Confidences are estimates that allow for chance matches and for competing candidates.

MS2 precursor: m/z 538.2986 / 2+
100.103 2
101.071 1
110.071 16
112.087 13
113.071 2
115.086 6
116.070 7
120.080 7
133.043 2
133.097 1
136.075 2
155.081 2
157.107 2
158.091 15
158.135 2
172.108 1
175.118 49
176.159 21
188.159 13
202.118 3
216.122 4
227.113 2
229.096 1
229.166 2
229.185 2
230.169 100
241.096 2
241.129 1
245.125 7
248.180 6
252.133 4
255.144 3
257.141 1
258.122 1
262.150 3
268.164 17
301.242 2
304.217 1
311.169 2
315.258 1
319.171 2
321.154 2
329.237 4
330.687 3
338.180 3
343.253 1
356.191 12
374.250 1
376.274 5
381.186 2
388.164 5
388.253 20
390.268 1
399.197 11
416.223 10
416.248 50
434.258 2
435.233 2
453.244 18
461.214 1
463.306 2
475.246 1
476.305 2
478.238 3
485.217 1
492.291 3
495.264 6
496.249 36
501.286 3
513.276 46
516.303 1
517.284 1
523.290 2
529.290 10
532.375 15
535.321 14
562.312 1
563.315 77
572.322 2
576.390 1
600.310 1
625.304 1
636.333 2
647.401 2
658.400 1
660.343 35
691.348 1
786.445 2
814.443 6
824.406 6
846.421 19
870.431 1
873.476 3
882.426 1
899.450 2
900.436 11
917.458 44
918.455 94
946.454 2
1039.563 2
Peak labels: 112.09 -> R-NH3 immonium, 120.08 -> F immonium, 155.08 -> int. PG, 157.11 -> y1-H2O+, 158.09 -> y1-NH3+, 175.12 -> y1+, 230.17 -> whole tag, 245.13 -> y2-NH3+, 252.13 -> int. PPG, 257.14 -> y5++, 262.15 -> y2+, 319.17 -> y3+, 388.25 -> a1+, 399.20 -> y4-NH3+, 416.22 -> y4+, 416.25 -> b1+, 495.26 -> y5-H2O+, 496.25 -> y5-NH3+, 513.28 -> y5+, 529.29 -> precursor-H2O++, 535.32 -> a2+, 563.32 -> b2+, 660.34 -> y6+, 786.45 -> a5+, 814.44 -> b5+
First choice: (tmt)-WFPPGSR
Confidence: 0.99
Modified residues: a TMT 6/10/11-plex tag on the N-terminus; Formula: C49[13C]4H75N12[15N]O11; Mass error: +1.2 ppm; Explained intensity: 56%; Bonds covered: 6 of 6; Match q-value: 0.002; Protein match: Uncharacterized protein (NEMVEDRAFT_v1g214960, A7SNH9); Residues: 257-263; Protein's organism: Nematostella vectensis; Precursor neutral mass: 1074.583 Da

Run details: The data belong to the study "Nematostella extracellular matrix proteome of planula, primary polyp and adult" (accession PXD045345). The sample comes from Nematostella vectensis. The sample: material: decellularized mesoglea (extracellular matrix). The protein sample was treated with trypsin for digestion. Data were collected on Q Exactive.